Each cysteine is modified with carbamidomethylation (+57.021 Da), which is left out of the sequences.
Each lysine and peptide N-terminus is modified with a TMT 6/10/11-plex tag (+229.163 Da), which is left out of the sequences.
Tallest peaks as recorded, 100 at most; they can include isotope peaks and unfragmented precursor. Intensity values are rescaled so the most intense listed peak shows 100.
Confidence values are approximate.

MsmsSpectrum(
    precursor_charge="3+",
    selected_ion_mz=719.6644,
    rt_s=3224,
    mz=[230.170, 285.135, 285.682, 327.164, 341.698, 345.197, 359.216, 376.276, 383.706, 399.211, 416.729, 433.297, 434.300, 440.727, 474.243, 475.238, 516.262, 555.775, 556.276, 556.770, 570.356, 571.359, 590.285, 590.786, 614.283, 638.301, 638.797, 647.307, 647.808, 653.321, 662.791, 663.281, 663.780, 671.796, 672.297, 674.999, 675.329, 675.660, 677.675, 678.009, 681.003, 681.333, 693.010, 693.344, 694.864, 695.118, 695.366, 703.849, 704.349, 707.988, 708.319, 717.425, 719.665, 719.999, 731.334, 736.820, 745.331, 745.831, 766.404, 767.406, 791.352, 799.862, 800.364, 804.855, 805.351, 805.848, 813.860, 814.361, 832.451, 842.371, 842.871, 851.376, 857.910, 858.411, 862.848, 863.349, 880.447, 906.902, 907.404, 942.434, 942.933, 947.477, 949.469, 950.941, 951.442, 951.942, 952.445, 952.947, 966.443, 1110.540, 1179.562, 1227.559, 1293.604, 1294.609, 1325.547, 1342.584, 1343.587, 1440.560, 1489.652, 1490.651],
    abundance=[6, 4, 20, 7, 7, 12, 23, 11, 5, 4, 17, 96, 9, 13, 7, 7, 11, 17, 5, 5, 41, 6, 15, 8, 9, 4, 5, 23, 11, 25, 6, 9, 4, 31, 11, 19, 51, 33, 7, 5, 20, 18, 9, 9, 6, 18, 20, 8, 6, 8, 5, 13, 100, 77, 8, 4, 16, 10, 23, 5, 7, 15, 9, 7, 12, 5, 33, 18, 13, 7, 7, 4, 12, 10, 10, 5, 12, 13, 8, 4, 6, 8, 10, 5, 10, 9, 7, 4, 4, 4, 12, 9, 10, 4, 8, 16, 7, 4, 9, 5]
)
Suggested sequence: DGNHINS(ph)YDDFHGK (99%)
Chemical formula: C85[13C]8H136N23[15N]2O32P
Calculated monoisotopic mass: 2155.9730 Da
Intensity explained: 71%
Bond coverage: 12 of 13
Protein: Adenylyl cyclase beta (PF3D7_0802600, C0H4R1)
Location: 955-968
Precursor neutral mass: 2155.971 Da
Peak assignments: y1 at 376.276, y2 at 433.297, y3 at 570.356, y3 2+ at 285.682, y4 at 717.425, y4 2+ at 359.216, y5 at 832.451, y5 2+ at 416.729, y6 at 947.477, y6 2+ at 474.243, y7 at 1110.540, y7 2+ at 555.775, y13 2+ at 906.902, b1 at 345.197, b3 at 516.262, b4 at 653.321, b4 2+ at 327.164, b5 at 766.404, b5 2+ at 383.706, b6 at 880.447, b6 2+ at 440.727, b9 at 1325.547, b10 at 1440.560, b12 2+ at 862.848, y8-H3PO4 at 1179.562, y8-H3PO4 2+ at 590.285, y9-H3PO4 at 1293.604, y9-H3PO4 2+ at 647.307, y10-H3PO4 2+ at 703.849, y13-H3PO4 2+ at 857.910, b7-H3PO4 at 949.469, b7-H3PO4 2+ at 475.238, b8-H3PO4 2+ at 556.770, b9-H3PO4 at 1227.559, b9-H3PO4 2+ at 614.283, b10-H3PO4 at 1342.584, b10-H3PO4 2+ at 671.796, b11-H3PO4 at 1489.652, b11-H3PO4 2+ at 745.331, b12-H3PO4 2+ at 813.860, b13-H3PO4 2+ at 842.371, p 3+ at 719.665, internal FH at 285.135, intact tag at 230.170, y2 isotope at 434.300, y7 2+ isotope at 556.276, y3 isotope at 571.359, y8-H3PO4 2+ isotope at 590.786, y9-H3PO4 2+ isotope at 647.808, b10-H3PO4 2+ isotope at 672.297, y10-H3PO4 2+ isotope at 704.349, p 3+ isotope at 719.999, b11-H3PO4 2+ isotope at 745.831, b5 isotope at 767.406, b12-H3PO4 2+ isotope at 814.361, b13-H3PO4 2+ isotope at 842.871, y13-H3PO4 2+ isotope at 858.411, b12 2+ isotope at 863.349, y13 2+ isotope at 907.404, y9-H3PO4 isotope at 1294.609, b10-H3PO4 isotope at 1343.587, b11-H3PO4 isotope at 1490.651

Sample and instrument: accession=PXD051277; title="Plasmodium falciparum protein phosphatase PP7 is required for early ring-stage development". Taxonomy: Plasmodium falciparum 3D7. Recorded for this sample: strain: 3D7 DiCre PP7-HA:loxP; material: schizonts (saponin-lysed parasite pellet); medium: RPMI 1640 with Albumax II in human erythrocytes; extract: SMOAC phosphopeptide enrichment, basic reversed-phase fractionation; tmt channels: vehicle (DMSO) vs rapamycin-induced PP7 disruption, 5 each; fraction: fraction 4. Cleaved with trypsin. Instrument: Orbitrap Eclipse, CID.